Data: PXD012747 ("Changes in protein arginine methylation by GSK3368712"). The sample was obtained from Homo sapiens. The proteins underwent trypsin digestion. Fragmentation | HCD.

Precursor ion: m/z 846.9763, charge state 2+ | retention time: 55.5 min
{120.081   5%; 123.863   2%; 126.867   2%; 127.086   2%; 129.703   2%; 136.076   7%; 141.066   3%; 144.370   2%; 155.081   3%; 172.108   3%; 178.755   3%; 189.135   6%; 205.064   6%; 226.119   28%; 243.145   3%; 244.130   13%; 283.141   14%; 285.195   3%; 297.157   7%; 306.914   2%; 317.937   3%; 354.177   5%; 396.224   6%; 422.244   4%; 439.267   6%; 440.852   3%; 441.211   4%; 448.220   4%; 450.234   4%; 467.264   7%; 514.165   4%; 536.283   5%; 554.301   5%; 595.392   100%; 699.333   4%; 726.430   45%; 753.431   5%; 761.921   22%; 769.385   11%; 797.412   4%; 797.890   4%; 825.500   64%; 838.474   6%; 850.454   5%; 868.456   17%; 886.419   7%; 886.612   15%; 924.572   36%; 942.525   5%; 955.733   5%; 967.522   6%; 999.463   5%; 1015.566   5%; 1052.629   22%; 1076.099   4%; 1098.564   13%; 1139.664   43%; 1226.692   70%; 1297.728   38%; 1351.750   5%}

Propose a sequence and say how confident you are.
LGPQASSQVVMPPLVR(me)
Assignment confidence: 99%

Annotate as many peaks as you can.
127.086 [GP-CO internal] | 155.081 [GP internal] | 172.108 [y1-NH3] | 189.135 [y1] | 226.119 [PQ internal] | 283.141 [GPQ internal] | 297.157 [PQA internal] | 354.177 [GPQA internal] | 396.224 [b4] | 439.267 [a5] | 450.234 [b5-NH3] | 467.264 [b5] | 536.283 [b6-H2O] | 554.301 [b6] | 595.392 [y5] | 726.430 [y6] | 761.921 [y14^2+] | 769.385 [b8] | 825.500 [y7] | 838.474 [p-NH3^2+] | 850.454 [b9-H2O] | 868.456 [b9] | 924.572 [y8] | 967.522 [b10] | 1052.629 [y9] | 1098.564 [b11] | 1139.664 [y10] | 1226.692 [y11] | 1297.728 [y12]